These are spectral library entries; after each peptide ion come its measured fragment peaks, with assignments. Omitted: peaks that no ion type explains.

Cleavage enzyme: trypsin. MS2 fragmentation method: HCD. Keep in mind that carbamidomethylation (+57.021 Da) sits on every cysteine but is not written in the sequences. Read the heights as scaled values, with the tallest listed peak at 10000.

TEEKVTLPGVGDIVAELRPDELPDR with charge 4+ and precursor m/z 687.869
143.118; 491 (internal VA-28)
155.082; 1798 (internal PG)
171.112; 515 (internal VA)
173.128; 822 (internal VT-28)
175.118; 2886 (y1)
185.164; 1071 (internal IV-28)
187.143; 1855 (internal TL-28)
197.128; 777 (internal TL-18)
201.123; 1895 (internal VT)
203.102; 1187 (a2)
213.159; 476 (internal IV)
215.138; 1945 (internal TL)
229.117; 941 (internal DI)
231.097; 1016 (b2)
254.148; 438 (internal PGV)
426.195; 1820 (internal PGVGD)
500.276; 1320 (y4)
555.796; 2075 (y9(2+))
620.318; 1165 (y10(2+))
629.322; 1920 (y5)
650.007; 2827 (y18(3+))
655.832; 5547 (y11(2+))
705.371; 7427 (y12(2+))
726.330; 1026 (y6-18)
761.914; 3584 (y13(2+))
783.419; 1196 (b7-18)
801.432; 3137 (b7)
819.427; 2520 (y14(2+))
841.402; 435 (y7)
847.936; 10000 (y15(2+))
897.465; 1104 (y16(2+))
925.974; 3120 (y17(2+))
955.500; 2024 (b9)
974.511; 1888 (y18(2+))
1226.612; 904 (b12)
Certainty: almost certain, 99%